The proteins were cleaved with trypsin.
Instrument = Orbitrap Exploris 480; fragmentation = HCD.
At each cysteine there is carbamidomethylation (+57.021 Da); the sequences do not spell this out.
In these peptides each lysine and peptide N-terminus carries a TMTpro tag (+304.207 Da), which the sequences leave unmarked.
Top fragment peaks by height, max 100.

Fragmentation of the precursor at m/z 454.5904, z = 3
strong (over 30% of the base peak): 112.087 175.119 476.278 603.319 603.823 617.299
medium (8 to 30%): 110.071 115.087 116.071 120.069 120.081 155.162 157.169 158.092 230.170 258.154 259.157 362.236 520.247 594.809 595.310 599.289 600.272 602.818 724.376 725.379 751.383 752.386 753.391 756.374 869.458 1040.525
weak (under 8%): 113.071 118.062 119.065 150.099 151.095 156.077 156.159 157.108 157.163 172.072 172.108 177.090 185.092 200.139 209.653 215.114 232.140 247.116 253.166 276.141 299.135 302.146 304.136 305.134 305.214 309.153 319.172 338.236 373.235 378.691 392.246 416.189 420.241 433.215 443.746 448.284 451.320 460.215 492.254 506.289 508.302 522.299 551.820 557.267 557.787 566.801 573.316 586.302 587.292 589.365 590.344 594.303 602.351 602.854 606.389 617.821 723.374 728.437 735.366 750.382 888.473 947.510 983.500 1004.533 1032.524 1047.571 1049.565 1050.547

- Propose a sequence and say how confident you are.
  GNLRPSNSGR 0.99

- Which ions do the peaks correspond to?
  {"y6": 617.299, "y1": 175.119, "b2": 476.278, "immonium R-NH3": 112.087, "y1-NH3": 158.092, "y7-NH3": 756.374, "y5": 520.247, "y6-NH3": 600.272, "y8-NH3": 869.458, "y6-H2O": 599.289, "b1": 362.236, "b4++": 373.235, "cleaved tag": 305.214, "y6++": 309.153, "b3": 589.365, "y9-NH3": 983.500, "y2": 232.140, "y2-NH3": 215.114, "y1-H2O": 157.108, "y4-NH3": 416.189, "y3": 319.172, "y8++": 443.746, "y4": 433.215, "a2": 448.284, "y7-NH3++": 378.691, "y9-NH3++": 492.254, "b7++": 522.299, "b4-NH3": 728.437, "y3-NH3": 302.146, "int. PSN": 299.135}